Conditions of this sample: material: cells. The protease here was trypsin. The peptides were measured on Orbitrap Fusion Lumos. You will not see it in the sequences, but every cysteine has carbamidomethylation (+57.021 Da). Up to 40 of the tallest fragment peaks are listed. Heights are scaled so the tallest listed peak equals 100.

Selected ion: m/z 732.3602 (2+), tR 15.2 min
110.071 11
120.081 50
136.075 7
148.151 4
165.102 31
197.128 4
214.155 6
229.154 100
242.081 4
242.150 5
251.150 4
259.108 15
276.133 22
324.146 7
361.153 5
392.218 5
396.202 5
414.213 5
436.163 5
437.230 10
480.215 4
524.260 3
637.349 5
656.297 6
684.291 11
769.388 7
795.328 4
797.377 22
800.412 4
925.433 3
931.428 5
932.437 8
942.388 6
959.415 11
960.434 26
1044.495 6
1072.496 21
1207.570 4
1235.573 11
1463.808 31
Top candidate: FQCSLWHLYPL [99%]
Elemental formula: C71H98N16O16S | Precursor mass error: -0.6 ppm | Intensity explained: 61% | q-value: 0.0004 | Precursor neutral mass: 1462.706 Da
Fragment matches:
110.07: imm H
120.08: imm F
136.08: imm Y
229.15: y2+
251.15: int. HL
259.11: b2-NH3+
276.13: b2+
324.15: int. WH
361.15: int. CSL
392.22: y3+
414.21: int. HLY
436.16: b3+
437.23: int. LWH
480.22: b7++
524.26: int. SLWH
942.39: b7-NH3+
959.42: b7+
1072.50: b8+
1207.57: a9+
1235.57: b9+